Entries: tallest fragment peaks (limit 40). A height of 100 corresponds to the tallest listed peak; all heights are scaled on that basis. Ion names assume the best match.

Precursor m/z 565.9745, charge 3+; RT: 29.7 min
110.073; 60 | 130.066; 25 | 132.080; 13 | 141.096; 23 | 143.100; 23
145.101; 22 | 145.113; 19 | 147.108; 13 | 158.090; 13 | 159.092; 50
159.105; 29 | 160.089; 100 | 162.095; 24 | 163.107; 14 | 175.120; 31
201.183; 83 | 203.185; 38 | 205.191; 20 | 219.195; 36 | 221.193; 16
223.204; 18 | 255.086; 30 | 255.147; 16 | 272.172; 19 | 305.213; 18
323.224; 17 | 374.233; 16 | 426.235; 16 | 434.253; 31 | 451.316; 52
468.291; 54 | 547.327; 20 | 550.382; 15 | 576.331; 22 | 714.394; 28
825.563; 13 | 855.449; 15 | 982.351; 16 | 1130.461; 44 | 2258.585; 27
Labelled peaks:
* 175.120 = y1 +R
* 160.089 = y3(2+) +SG
* 576.331 = b3 +(itraq8)-VGD
* 158.090 = y1-NH3
* 110.073 = immonium H
* 305.213 = cleaved tag
Proposed peptides:
* (itraq8)-VGDHQFLLYSGR	0.45

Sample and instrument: Source organism: Mus musculus. The digestion used trypsin. The instrument in this experiment was TripleTOF 5600.